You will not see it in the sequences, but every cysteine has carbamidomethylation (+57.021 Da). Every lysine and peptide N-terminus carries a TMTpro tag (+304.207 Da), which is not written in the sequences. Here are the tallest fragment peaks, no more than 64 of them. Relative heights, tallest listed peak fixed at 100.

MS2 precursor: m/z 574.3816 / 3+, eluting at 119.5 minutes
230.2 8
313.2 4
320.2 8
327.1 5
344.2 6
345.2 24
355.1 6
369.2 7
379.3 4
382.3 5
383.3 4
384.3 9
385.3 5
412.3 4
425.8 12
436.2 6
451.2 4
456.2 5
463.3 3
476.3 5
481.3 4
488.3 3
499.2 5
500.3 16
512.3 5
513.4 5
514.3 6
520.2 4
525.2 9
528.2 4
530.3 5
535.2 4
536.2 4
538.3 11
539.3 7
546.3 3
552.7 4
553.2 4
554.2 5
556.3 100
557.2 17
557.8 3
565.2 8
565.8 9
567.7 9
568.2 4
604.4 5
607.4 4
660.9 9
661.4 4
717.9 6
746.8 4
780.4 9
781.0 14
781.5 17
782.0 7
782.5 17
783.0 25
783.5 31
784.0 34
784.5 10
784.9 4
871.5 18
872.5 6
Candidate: KLPPYIILR, probability 90%
Elemental formula: C71[13C]14H143N15[15N]4O17 | Error: -1.8 ppm | Share of listed intensity explained: 10% | Cleavages seen: 2 of 8 | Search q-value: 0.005 | From protein: Pogo transposable element with KRAB domain (POGK, Q9P215) | Residues: 410-418 | Measured neutral mass: 1720.123 Da
Labelled peaks:
* 384.3 = y3-NH3
* 425.8 = b2^2
* 436.2 = y7^2
* 660.9 = b6^2
* 871.5 = y7
* 872.5 = y7 iso1

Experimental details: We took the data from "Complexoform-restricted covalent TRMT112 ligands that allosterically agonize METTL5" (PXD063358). Species: Homo sapiens. Sample conditions: strain: Ramos; material: cells; extract: streptavidin enrichment of probe-labelled proteins (protein-directed ABPP); method: TMT multiplex, MS3, Orbitrap; multiplexed conditions: DMSO or competitors FWG-1A, FWG-1B, FWG-2A, FWG-2B (50 µM, 3 h) followed by alkyne probes FWG-3A, FWG-3B, FWG-4A, FWG-4B (10 µM, 1 h); fraction: 03. Proteins were cut into peptides with trypsin. Fragmentation: CID. Low-resolution MS/MS; allow 0.5 m/z on fragment masses.